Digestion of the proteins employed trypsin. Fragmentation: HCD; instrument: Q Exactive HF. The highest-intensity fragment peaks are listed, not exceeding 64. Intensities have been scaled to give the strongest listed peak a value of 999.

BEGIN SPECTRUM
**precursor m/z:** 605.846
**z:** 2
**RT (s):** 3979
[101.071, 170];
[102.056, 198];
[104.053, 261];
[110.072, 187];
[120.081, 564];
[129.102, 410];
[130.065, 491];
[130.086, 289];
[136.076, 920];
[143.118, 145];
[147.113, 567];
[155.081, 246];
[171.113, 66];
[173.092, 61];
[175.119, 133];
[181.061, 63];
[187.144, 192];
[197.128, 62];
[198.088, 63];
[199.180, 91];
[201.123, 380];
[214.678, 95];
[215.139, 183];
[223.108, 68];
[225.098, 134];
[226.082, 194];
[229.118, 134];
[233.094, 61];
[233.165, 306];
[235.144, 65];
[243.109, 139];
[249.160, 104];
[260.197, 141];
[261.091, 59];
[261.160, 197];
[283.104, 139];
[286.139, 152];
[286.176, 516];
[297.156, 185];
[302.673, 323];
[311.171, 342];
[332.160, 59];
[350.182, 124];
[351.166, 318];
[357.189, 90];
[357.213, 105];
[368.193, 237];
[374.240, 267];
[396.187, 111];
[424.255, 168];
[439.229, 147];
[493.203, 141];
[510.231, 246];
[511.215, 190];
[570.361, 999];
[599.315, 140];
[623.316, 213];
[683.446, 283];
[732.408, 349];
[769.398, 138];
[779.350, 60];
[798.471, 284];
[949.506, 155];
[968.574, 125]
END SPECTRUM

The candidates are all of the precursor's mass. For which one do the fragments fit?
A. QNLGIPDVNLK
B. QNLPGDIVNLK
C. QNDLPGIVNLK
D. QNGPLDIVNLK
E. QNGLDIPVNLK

E, sequence QNGLDIPVNLK. Tally of matched b and y ions: 6 for A, 5 for B, 5 for C, 5 for D and 8 for E.

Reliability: 99%
Peak assignments:
m/z 101.071: a1
m/z 129.102: y1-H2O
m/z 130.086: y1-NH3
m/z 147.113: y1
m/z 225.098: b2-H2O
m/z 226.082: b2-NH3
m/z 243.109: b2
m/z 260.197: y2
m/z 283.104: b3-NH3
m/z 286.139: internal-GLD
m/z 311.171: internal-PVN
m/z 357.213: y3-NH3
m/z 374.240: y3
m/z 396.187: b4-NH3
m/z 424.255: internal-IPVN
m/z 510.231: b5-H2O
m/z 511.215: b5-NH3
m/z 570.361: y5
m/z 623.316: b6-H2O
m/z 683.446: y6
m/z 798.471: y7
m/z 968.574: y9